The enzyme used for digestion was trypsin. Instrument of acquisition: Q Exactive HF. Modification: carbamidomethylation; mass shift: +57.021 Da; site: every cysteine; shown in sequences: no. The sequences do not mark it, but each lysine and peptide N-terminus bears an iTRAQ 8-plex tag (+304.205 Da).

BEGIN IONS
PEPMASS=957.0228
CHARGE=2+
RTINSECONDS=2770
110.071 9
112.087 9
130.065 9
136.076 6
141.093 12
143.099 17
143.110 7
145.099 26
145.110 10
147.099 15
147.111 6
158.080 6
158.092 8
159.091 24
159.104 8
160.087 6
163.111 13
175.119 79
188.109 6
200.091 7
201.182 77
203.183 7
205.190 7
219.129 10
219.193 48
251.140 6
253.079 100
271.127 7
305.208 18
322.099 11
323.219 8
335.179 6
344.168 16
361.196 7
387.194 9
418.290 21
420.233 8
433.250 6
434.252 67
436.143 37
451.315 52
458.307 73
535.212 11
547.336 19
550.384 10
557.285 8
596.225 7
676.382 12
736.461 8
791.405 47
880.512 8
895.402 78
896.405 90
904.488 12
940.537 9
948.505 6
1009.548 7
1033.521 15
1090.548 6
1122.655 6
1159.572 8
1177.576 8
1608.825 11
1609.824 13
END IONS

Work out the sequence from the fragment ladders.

The precursor has m/z 957.0228 and charge 2+, which gives a neutral mass of 1912.031 Da.

y series (read from the C-terminus; start 19.018, water plus a proton):
y1 451.315: +432.297 = K(+304.21)
y2 550.384: +99.069 = V
y3 736.461: +186.077 = W
y5 880.512: +144.051 = possibly G + S (order not shown)
y6 1009.548: +129.036 = E
From: last y ion; to: whole peptide (MH+); difference: 903.49 = residues left unassigned

b-ion ladder, read starting at the N-terminus, from a single proton (1.007):
b1 434.252: +433.245 = E with the terminal +304.21
b2 547.336: +113.084 = L/I
b3 676.382: +129.046 = E
b4 791.405: +115.023 = D
b5 904.488: +113.083 = L/I
b6 1033.521: +129.033 = E
b7 1090.548: +57.027 = G
b8 1177.576: +87.028 = S
MH+ - H2O - last b ion: 717.45 = residues left unassigned

The matched peptide reads EIEDIEGSWVK and has a calculated mass of 1912.040 Da. Telling L from I takes more than these masses.

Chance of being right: 99%
Ion assignments: y1 = 451.315, y2 = 550.384, y3 = 736.461, y5 = 880.512, y6 = 1009.548, b1 = 434.252, b2 = 547.336, b3 = 676.382, b4 = 791.405, b5 = 904.488, b6 = 1033.521, b7 = 1090.548, b8 = 1177.576, b8-18 = 1159.572, p-17(2+) = 948.505, immonium W = 159.091